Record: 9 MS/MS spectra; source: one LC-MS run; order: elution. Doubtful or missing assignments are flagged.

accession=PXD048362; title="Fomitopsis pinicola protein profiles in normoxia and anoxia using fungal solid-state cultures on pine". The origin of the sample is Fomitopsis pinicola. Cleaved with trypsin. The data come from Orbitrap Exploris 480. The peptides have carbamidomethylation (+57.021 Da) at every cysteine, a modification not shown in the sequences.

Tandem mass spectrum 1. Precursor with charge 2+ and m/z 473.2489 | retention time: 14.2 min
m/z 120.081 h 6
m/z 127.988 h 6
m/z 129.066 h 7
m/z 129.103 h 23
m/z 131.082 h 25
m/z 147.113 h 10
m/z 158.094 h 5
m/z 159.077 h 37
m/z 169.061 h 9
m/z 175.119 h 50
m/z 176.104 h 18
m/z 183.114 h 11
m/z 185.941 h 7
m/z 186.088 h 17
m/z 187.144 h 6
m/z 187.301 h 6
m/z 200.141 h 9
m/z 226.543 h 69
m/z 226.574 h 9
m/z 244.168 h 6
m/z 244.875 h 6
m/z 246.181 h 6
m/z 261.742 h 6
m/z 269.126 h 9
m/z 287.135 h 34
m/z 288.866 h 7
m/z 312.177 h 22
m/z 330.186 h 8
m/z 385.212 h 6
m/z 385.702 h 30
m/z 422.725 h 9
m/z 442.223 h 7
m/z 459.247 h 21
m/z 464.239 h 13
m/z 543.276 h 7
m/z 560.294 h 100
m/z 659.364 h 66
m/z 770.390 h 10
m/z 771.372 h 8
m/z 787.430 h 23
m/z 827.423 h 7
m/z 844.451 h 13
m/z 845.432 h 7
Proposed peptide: TGQVTFHR (confidence 99%)
Modifications: none
Bonds covered: 7 of 7
Assigned peaks: 120.081 immonium F; 131.082 a2; 158.094 y1-17; 159.077 b2; 175.119 y1; 186.088 int GQ; 269.126 b3-18; 287.135 b3; 312.177 y2; 330.186 y5(2+); 385.212 y6-18(2+); 385.702 y6-17(2+); 422.725 y7(2+); 442.223 y3-17; 459.247 y3; 464.239 parent-18(2+); 543.276 y4-17; 560.294 y4; 659.364 y5; 770.390 y6-17; 771.372 b7; 787.430 y6; 827.423 y7-17; 844.451 y7

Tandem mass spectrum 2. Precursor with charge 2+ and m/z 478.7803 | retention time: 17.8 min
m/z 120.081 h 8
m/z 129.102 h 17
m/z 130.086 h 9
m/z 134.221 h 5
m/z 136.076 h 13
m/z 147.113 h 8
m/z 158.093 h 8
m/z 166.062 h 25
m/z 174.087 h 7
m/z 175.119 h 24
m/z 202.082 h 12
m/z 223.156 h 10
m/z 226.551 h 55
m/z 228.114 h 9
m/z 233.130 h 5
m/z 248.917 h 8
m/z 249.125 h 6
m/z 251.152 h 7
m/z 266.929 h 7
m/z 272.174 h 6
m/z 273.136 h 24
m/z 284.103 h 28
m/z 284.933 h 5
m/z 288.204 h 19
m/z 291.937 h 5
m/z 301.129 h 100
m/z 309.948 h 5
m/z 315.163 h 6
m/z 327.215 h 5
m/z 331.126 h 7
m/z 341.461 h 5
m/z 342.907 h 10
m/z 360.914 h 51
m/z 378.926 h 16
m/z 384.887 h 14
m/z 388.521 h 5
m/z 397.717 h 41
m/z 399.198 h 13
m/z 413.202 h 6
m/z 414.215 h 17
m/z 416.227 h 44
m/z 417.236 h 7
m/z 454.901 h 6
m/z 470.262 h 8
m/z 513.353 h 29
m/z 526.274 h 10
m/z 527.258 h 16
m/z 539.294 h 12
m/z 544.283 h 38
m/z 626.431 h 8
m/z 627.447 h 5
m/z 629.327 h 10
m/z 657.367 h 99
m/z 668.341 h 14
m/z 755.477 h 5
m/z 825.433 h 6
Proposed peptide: NSELPLKR (confidence 90%)
Modifications: none
Bonds covered: 4 of 7
Source protein: Glycosyltransferase family 24 protein (FOMPIDRAFT_100935, S8DZ58)
Position in protein: 1034-1041
Assigned peaks: 158.093 y1-17; 174.087 a2; 175.119 y1; 202.082 b2; 331.126 b3; 470.262 parent-17(2+); 513.353 y4; 626.431 y5; 755.477 y6

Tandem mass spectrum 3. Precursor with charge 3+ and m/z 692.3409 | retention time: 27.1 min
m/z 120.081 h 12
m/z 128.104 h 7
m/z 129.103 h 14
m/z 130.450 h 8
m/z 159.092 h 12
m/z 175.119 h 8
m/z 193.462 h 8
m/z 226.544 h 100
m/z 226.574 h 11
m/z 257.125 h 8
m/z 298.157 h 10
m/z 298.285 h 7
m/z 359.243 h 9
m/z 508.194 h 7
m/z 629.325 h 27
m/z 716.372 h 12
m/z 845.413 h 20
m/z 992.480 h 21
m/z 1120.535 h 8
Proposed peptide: WKQQQQQQFEQNDAIR (confidence 90%)
Modifications: none
Bonds covered: 6 of 15
Source protein: XPG-I domain-containing protein (FOMPIDRAFT_1059005, S8FXY2)
Position in protein: 92-107
Assigned peaks: 120.081 immonium F; 159.092 immonium W; 175.119 y1; 298.157 b2-17; 359.243 y3; 716.372 y6; 845.413 y7; 992.480 y8; 1120.535 y9

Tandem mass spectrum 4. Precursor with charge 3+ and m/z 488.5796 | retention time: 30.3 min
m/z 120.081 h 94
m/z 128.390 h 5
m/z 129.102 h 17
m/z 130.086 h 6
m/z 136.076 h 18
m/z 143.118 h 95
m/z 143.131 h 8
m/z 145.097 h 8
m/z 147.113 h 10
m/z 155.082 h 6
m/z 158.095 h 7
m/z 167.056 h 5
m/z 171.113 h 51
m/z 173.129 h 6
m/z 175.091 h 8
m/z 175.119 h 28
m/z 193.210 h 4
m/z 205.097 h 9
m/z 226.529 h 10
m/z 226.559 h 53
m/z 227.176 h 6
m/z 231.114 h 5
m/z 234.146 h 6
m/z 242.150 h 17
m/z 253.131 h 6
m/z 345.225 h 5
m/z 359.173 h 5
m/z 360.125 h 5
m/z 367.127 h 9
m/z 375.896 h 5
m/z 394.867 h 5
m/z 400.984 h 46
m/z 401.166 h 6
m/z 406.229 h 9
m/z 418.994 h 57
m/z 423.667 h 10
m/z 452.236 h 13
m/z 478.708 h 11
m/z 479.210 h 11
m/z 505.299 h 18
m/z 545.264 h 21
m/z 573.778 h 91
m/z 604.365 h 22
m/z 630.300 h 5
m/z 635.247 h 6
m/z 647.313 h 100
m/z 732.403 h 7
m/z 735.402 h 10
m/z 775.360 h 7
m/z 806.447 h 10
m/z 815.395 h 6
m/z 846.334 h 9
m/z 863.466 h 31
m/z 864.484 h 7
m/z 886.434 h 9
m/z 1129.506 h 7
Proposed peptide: GIFGGEASRDEVAR (confidence 90%)
Modifications: none
Bonds covered: 6 of 13
Source protein: Alcohol dehydrogenase iron-type/glycerol dehydrogenase GldA domain-containing protein (FOMPIDRAFT_1024639, S8FJF4)
Position in protein: 69-82
Assigned peaks: 120.081 immonium F; 143.118 a2; 158.095 y1-17; 171.113 b2; 175.119 y1; 205.097 int FG; 345.225 y3; 452.236 y8(2+); 545.264 y10(2+); 573.778 y11(2+); 647.313 y12(2+); 815.395 y7-17; 886.434 y8-17
Likely also present: LGAMVVATSK [z=2] - 147.113 y1; 234.146 y2; 242.150 b3; 406.229 y4; 505.299 y5; 604.365 y6; 735.402 y7; 806.447 y8; 863.466 y9

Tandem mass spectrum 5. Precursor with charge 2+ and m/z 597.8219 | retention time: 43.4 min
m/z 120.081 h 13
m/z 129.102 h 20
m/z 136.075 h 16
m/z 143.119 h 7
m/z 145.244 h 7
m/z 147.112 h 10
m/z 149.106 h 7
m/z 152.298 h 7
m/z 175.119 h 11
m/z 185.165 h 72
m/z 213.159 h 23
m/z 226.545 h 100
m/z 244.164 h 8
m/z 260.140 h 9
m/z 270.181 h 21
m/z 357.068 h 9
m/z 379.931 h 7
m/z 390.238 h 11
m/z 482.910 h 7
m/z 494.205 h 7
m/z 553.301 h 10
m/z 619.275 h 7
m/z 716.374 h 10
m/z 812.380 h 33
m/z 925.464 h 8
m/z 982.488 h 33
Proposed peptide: LVGLSGDYAATK (confidence 99%)
Modifications: none
Bonds covered: 6 of 11
Source protein: Thioredoxin domain-containing protein (FOMPIDRAFT_1133249, S8DNN9)
Position in protein: 188-199
Assigned peaks: 129.102 y1-18; 136.075 immonium Y; 147.112 y1; 185.165 a2; 213.159 b2; 270.181 b3; 390.238 y4; 553.301 y5; 812.380 y8; 925.464 y9; 982.488 y10

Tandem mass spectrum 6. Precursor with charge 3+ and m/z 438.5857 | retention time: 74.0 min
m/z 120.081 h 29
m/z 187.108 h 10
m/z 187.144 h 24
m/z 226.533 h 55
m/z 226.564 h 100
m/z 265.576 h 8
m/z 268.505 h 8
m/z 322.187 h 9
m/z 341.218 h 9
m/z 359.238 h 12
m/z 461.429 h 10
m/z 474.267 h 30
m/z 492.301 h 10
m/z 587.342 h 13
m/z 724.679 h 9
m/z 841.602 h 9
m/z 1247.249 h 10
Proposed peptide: EKALGDILDALR (confidence 90%)
Modifications: none
Bonds covered: 3 of 11
Assigned peaks: 359.238 y3; 474.267 y4; 587.342 y5

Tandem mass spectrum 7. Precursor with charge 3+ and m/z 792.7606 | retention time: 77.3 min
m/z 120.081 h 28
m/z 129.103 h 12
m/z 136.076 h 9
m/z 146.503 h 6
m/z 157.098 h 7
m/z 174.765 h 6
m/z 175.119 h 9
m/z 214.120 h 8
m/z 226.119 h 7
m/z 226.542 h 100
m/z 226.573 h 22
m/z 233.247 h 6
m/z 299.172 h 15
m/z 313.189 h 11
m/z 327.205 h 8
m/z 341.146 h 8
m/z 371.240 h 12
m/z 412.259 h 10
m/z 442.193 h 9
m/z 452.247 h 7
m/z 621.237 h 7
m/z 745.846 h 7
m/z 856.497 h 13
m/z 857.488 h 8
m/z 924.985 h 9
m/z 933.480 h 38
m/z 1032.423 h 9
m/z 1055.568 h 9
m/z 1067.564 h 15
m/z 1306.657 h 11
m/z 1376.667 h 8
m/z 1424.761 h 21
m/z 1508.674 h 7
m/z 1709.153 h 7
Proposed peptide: AAIGVVPQDTPLFHSNVLENVR (confidence 90%)
Modifications: none
Bonds covered: 6 of 21
Source protein: Iron-sulfur clusters transporter ATM1, mitochondrial (FOMPIDRAFT_1021314, S8EMV2)
Position in protein: 527-548
Assigned peaks: 120.081 immonium F; 175.119 y1; 313.189 b4; 327.205 int NVL; 341.146 int PQD; 412.259 b5; 442.193 int PQDT; 933.480 y16(2+); 1067.564 y9; 1424.761 y12

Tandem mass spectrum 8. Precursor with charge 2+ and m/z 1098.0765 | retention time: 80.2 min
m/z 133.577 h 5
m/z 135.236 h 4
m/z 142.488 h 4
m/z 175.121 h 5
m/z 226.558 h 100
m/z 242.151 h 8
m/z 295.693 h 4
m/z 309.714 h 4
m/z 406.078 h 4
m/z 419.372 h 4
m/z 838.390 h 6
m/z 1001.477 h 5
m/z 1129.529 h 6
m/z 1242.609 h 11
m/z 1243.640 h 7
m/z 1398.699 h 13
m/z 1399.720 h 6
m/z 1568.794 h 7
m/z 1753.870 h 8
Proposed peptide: LQSIANGLGVLQYGQSEYVR (confidence 90%)
Modifications: none
Bonds covered: 9 of 19
Source protein: Argonaute-like protein (FOMPIDRAFT_1058570, S8FRA0)
Position in protein: 412-431
Assigned peaks: 175.121 y1; 242.151 b2; 838.390 y7; 1001.477 y8; 1129.529 y9; 1242.609 y10; 1398.699 y12; 1568.794 y14; 1753.870 y16

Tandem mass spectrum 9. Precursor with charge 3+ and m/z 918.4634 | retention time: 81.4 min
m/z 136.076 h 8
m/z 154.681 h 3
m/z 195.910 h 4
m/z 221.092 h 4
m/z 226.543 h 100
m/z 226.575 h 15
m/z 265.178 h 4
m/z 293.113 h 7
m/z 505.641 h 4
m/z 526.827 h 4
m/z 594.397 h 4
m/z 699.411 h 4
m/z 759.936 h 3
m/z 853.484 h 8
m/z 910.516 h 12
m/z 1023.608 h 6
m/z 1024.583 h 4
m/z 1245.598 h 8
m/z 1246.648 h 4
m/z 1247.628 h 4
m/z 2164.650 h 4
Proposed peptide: GYAM[Oxidation]GKEFFDQGVNVALGPVTGGPLGR (confidence 60%)
Assigned peaks: 136.076 immonium Y; 221.092 b2; 853.484 y9; 910.516 y10; 1023.608 y11